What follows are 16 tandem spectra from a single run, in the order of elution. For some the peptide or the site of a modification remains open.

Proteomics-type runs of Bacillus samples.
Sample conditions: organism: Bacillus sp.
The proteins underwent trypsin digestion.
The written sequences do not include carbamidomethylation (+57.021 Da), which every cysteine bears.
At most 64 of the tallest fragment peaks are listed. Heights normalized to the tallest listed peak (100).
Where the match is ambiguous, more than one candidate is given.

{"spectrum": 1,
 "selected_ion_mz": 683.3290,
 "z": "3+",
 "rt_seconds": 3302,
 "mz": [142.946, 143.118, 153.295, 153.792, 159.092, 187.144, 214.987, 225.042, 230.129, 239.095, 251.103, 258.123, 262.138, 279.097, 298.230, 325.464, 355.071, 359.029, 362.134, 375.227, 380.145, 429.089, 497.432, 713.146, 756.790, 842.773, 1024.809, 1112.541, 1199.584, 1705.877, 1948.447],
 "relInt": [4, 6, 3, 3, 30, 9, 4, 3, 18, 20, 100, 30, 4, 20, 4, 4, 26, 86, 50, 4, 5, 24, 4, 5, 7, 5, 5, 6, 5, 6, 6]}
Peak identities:
159.092  W immonium
230.129  int(WA-CO)
251.103  a2
258.123  int(WA)
262.138  y2
279.097  b2
362.134  b3-H2O
375.227  y3
380.145  b3
1112.541  y10
1199.584  y11
Top hit: DYTIWAVSGDSVQNHIDK
Match confidence: 90%
Bonds covered: 6 of 17
Stretches of unproven order: D1-Y2, I4-V7, G9-H15, D17-K18

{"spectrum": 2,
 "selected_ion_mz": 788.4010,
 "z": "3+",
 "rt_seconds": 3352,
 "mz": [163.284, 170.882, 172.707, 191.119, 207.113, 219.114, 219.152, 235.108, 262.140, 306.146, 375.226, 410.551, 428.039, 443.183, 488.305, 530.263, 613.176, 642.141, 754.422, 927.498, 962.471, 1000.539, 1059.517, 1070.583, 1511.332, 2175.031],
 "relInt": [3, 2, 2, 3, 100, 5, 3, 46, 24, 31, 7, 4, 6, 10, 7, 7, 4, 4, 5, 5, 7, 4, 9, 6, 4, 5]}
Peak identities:
191.119  int(FA-CO)
207.113  a2
219.114  int(FA)
235.108  b2
262.140  y2
306.146  b3
375.226  y3
488.305  y4
530.263  y9 2+
962.471  y8
1059.517  y9
Top hit: SFAFVNNRPLSAPTEDELIDK
Match confidence: 90%
Bonds covered: 7 of 20
Stretches of unproven order: S1-F2, F4-A12, T14-E17, D20-K21

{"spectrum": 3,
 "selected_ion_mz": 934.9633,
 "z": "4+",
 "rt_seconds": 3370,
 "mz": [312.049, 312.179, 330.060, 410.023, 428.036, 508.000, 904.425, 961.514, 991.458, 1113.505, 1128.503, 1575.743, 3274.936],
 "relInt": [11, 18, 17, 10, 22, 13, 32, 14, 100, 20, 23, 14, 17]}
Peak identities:
312.179  y2
904.425  y7
991.458  y8
1128.503  y9
1575.743  y13
Top hit: EFQERISVHFQNEKLLYQAFTHSSYVNEHR
Match confidence: 60%

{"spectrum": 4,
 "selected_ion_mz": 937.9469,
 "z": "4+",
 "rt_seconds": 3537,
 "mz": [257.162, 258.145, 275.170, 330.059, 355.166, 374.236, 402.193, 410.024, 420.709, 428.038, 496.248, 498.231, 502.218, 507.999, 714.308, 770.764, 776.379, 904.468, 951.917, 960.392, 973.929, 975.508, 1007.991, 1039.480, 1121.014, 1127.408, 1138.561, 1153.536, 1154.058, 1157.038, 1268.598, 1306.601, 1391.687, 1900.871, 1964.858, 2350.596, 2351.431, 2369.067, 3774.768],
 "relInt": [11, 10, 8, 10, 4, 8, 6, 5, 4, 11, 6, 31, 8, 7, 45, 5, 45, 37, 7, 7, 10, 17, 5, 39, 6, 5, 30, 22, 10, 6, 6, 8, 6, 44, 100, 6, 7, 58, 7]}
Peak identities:
257.162  y2-H2O
258.145  y2-NH3
275.170  y2
374.236  y3
498.231  b4
714.308  b6
776.379  y7
904.468  y8
960.392  b8
973.929  b16-H2O 2+
975.508  y9
1039.480  b17 2+
1121.014  b18 2+
1138.561  y10
1900.871  b16-CH4SO
1964.858  b16
2369.067  b20
Top hit: RPEDTDM(ox)VIFRENTEDIYAGIEYAKGSEEVQK
Match confidence: 90%
Bonds covered: 13 of 31
Stretches of unproven order: R1-D4, T5-D6, M7-V8, I9-D16, A19-G20, I21-E22, G26-E29, Q31-K32

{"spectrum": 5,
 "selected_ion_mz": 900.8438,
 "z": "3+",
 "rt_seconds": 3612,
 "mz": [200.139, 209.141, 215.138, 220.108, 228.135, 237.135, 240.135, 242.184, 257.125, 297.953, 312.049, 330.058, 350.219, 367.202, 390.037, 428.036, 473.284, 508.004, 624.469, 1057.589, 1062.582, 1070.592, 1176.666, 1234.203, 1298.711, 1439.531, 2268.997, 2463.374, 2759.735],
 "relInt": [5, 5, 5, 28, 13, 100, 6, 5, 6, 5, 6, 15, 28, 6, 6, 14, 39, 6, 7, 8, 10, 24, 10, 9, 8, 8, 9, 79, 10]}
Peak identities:
200.139  int(IN-CO)
209.141  a2
228.135  int(IN)
237.135  b2
242.184  int(IK)
350.219  b3
473.284  y4
1062.582  y19 2+
1070.592  y10
1298.711  y12
Top hit: VHINILEIKRADLDAQLVADNIAR
Match confidence: 90%
Bonds covered: 6 of 23
Stretches of unproven order: V1-H2, N4-I5, L6-D12, L13-D14, A15-D20, N21-R24

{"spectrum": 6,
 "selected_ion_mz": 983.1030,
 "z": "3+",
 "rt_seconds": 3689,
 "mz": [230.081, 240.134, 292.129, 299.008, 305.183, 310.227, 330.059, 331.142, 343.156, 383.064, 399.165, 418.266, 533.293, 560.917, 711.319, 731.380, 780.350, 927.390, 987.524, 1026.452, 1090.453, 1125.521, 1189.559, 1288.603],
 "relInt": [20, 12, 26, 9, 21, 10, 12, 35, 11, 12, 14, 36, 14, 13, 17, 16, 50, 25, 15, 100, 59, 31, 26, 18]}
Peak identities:
305.183  y3
331.142  b3
418.266  y4
533.293  y5
780.350  y7
927.390  y8
1026.452  y9-CH4SO
1090.453  y9
1125.521  y10-CH4SO
Top hit: AVCPSGTFEYQNLQYVYM(ox)CSDLGTK
Match confidence: 90%
Bonds covered: 7 of 24
Stretches of unproven order: A1-C3, P4-V16, C19-S20, G23-K25

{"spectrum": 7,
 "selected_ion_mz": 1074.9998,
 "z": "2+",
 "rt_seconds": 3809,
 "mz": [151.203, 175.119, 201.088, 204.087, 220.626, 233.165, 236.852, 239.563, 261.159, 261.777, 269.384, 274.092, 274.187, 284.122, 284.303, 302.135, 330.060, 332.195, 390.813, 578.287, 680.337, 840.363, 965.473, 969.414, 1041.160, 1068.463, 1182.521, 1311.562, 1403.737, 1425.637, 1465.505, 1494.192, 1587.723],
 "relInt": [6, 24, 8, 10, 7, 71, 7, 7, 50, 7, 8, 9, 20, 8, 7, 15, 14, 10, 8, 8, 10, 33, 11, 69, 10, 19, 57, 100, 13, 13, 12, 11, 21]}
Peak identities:
175.119  y1
201.088  int(AE)
233.165  a2
261.159  b2
274.187  y2
284.122  int(AET-H2O)
302.135  int(AET)
332.195  b3
680.337  y5
840.363  y6
969.414  y7
1068.463  y8
1182.521  y9
1311.562  y10
1587.723  y12
Top hit: FIAETYLENVECYNEVR
Match confidence: 99%
Bonds covered: 11 of 16
Stretches of unproven order: F1-I2, E4-T5, Y6-L7, Y13-E15

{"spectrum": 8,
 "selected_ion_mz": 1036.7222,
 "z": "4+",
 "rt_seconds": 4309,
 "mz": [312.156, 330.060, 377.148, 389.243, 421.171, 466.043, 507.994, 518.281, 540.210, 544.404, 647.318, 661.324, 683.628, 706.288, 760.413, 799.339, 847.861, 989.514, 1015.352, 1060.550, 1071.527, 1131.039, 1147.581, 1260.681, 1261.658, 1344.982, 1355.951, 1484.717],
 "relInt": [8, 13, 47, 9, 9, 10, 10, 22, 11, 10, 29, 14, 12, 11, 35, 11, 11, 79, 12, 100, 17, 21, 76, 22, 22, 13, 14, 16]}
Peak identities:
377.148  b3
389.243  y3
421.171  int(YEQ)
518.281  y4
540.210  b4
647.318  y5
760.413  y6
799.339  b6-NH3
989.514  y8
1060.550  y9
1147.581  y10
1260.681  y11
Top hit: TM(ox)QYLYANGDQHVFM(ox)DTSSYEQLELSATQIEEELK
Match confidence: 90%
Bonds covered: 10 of 34
Stretches of unproven order: T1-Q3, L5-E24, T28-Q29, E33-K35

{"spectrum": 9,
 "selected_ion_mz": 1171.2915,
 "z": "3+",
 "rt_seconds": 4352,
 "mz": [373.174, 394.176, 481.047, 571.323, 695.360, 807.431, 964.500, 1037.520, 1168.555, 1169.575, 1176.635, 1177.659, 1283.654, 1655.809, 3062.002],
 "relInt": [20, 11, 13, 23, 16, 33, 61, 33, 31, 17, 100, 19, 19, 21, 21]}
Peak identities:
571.323  y5
807.431  b7
964.500  y9
1037.520  b9
1168.555  b10
1176.635  y11
Top hit: VQVEHTITEMITGVDIVQTQILVAQGHSLHSK
Match confidence: 60%

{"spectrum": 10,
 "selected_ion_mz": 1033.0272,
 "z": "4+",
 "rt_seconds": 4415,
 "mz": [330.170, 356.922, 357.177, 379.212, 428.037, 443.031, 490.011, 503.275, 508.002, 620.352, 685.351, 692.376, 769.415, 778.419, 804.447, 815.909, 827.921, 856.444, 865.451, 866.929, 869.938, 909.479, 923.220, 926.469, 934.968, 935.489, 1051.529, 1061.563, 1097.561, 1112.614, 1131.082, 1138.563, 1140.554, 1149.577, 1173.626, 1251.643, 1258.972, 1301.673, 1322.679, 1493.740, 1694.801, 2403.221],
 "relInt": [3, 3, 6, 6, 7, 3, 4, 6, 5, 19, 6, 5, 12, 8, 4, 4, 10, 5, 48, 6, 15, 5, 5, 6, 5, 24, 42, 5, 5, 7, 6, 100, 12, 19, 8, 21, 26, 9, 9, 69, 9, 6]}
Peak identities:
357.177  b3
379.212  y3
620.352  y6
685.351  b7
778.419  y8
815.909  y16 2+
827.921  b15 2+
865.451  y9
869.938  b16-NH3 2+
926.469  b17-NH3 2+
934.968  b17 2+
935.489  b9
1051.529  y10
1131.082  y22 2+
1138.563  y11
1251.643  y12
1322.679  y13
1493.740  y15
Top hit: NIESGIAHIRSTFNNTIVTITDTHGNAISWSSAGALGFR
Match confidence: 90%
Bonds covered: 15 of 38
Stretches of unproven order: N1-E3, S4-A7, H8-I9, R10-N15, T16-I17, V18-T23, G25-N26, S32-A33, G34-L36, G37-R39

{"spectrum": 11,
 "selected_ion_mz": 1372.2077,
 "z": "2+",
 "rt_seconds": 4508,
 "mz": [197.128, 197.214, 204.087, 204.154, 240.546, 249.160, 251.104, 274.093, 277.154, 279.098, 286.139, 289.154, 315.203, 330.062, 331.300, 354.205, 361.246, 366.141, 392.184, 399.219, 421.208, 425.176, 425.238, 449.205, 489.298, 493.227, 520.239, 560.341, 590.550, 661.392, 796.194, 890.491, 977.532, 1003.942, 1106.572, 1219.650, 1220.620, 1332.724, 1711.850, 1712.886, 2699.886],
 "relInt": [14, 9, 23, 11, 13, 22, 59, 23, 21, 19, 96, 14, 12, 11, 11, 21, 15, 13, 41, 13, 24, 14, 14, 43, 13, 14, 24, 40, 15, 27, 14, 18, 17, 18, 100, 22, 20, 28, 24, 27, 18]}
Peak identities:
249.160  int(YL-CO)
251.104  int(DY-CO)
277.154  int(YL)
279.098  int(DY)
286.139  b3
361.246  y3
392.184  int(IDY)
421.208  a4
449.205  b4
489.298  y4
493.227  int(LYTD)
560.341  y5
661.392  y6
890.491  y9
977.532  y10
1106.572  y11
1219.650  y12
1220.620  y23-H2O 2+
1332.724  y13
1711.850  y16
Top hit: GIDYLAQGTLYTDIIESGTATAQTIK
Match confidence: 90%
Bonds covered: 12 of 25
Stretches of unproven order: G1-D3, L5-L10, Y11-D13, G18-A20, T24-K26

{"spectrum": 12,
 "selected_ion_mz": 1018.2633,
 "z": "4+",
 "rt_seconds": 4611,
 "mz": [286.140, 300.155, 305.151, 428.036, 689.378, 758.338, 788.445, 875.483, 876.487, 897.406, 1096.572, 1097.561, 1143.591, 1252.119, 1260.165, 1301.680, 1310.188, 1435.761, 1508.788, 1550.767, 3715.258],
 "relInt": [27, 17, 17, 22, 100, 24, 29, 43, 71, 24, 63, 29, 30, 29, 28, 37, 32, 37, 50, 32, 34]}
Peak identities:
286.140  int(GEV)
300.155  b3
689.378  y5
788.445  y6
875.483  y7
1096.572  y19 2+
1252.119  b23-NH3 2+
1260.165  y22 2+
Top hit: LEGEVDGPEEFHLVIVDNGRSNILGTEFQSVLQCIR
Match confidence: 60%

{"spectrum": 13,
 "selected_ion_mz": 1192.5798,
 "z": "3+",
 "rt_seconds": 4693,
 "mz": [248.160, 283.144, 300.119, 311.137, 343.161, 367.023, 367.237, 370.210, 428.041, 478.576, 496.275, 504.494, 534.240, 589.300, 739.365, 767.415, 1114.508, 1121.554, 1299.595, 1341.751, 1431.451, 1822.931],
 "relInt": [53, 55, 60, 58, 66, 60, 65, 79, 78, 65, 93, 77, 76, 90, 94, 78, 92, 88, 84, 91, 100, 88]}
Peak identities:
248.160  y2
343.161  int(QVD)
370.210  b3
496.275  y4
739.365  y7
1114.508  y10
1121.554  y11-CH4SO
1299.595  y12
Top hit: LQQVDLENALITSDNIYFAQNALDM(ox)GADTFTK
Match confidence: 60%

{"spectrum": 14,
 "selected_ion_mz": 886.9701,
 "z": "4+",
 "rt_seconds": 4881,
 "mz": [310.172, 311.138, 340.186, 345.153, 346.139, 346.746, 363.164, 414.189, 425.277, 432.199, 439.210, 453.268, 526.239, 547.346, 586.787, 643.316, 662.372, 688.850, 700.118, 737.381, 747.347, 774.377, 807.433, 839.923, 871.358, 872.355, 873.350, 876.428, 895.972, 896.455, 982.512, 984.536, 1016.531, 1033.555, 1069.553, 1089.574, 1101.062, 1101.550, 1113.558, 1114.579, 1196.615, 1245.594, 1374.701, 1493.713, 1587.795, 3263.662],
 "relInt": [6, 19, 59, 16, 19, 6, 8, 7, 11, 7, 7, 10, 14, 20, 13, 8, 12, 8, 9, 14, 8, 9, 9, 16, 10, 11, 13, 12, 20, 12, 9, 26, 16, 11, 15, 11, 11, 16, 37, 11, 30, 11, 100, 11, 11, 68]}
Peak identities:
340.186  b3
425.277  a4
453.268  b4
807.433  y14 2+
982.512  b26 3+
984.536  y9
1016.531  b9
1101.062  y19 2+
1587.795  b14-NH3
Top hit: LPELLSEAYLSKEMVVEVWSKEGDVIENLPK
Match confidence: 90%
Bonds covered: 7 of 30
Stretches of unproven order: L1-E3, L5-Y9, L10-K12, E13-E17, V18-E22, G23-I26, E27-K31

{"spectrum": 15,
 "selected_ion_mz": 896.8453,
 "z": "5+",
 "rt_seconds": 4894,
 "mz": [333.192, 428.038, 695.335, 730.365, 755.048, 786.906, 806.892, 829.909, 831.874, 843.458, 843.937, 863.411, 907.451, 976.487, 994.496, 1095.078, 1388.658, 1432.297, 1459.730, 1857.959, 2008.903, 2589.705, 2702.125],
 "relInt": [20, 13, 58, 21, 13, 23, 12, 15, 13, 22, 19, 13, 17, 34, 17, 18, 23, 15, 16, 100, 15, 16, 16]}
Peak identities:
333.192  y2
730.365  y12 2+
786.906  y13 2+
843.458  y14 2+
907.451  b15-H2O 2+
1388.658  y11
1459.730  y12
1857.959  y16
Top hit: IVNEETNEELIRYDLAEDFSIETAIIAGELYRHNGEWK
Match confidence: 60%

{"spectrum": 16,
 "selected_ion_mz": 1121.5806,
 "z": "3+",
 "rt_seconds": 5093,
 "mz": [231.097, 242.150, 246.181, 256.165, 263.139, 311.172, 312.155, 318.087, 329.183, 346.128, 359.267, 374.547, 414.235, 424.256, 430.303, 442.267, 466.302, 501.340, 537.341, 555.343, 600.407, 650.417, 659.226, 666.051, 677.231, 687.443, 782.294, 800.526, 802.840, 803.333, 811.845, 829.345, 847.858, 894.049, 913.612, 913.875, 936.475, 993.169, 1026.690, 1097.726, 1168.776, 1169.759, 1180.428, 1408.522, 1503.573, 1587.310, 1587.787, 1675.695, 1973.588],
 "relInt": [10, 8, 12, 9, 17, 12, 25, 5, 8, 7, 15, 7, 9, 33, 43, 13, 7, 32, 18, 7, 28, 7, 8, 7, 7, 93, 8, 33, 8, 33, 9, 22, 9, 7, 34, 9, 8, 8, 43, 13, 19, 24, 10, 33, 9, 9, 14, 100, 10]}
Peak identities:
231.097  b2
242.150  int(VAA)
246.181  y2
256.165  int(AAI)
329.183  int(SVAA)
346.128  b3
359.267  y3
430.303  y4
501.340  y5
600.407  y6
659.226  b6-H2O
677.231  b6
687.443  y7
800.526  y8
913.612  y9
1026.690  y10
1097.726  y11
1168.776  y12
1180.428  b12
1408.522  b14
1675.695  b17-H2O
Top hit: TEDDSENSGSSALDITAMVLSAAAIILSVAALVK
Match confidence: 90%
Bonds covered: 16 of 33
Stretches of unproven order: T1-E2, D4-E6, N7-A12, L13-D14, I15-A22, V33-K34